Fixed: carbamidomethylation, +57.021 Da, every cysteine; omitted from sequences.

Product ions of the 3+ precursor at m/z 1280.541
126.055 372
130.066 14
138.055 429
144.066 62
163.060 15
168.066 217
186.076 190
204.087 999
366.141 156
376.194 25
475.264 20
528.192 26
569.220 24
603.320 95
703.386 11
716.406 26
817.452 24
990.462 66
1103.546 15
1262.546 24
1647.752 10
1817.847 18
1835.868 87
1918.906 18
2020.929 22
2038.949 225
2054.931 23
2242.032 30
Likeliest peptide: WTNDLGSNMTIGAVNSR plus an N-glycan near 2003 Da; its composition is open, taking the precursor as the M+1 isotope peak [good, 90%]
Measured neutral mass: 3838.601 Da
Ion assignments:
* 376.194 = y3
* 475.264 = y4
* 603.320 = y6
* 716.406 = y7
* 817.452 = y8
* 138.055 = HexNAc fragment
* 144.066 = HexNAc fragment
* 168.066 = HexNAc-2H2O
* 186.076 = HexNAc-H2O
* 204.087 = HexNAc
* 366.141 = HexHexNAc
* 528.192 = Hex2HexNAc
* 1835.868 = Y0
* 2038.949 = Y1
* 2242.032 = Y2

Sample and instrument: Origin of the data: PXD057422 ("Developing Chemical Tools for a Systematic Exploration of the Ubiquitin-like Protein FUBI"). Source organism: Homo sapiens. The sample: strain: HEK293T; material: cell lysate pulldown; extract: neutravidin affinity pulldown. Digested with trypsin. Instrument = Orbitrap Exploris 480. These are deconvoluted peaks, so an ion of higher charge, the precursor included, can appear at its 1+ m/z.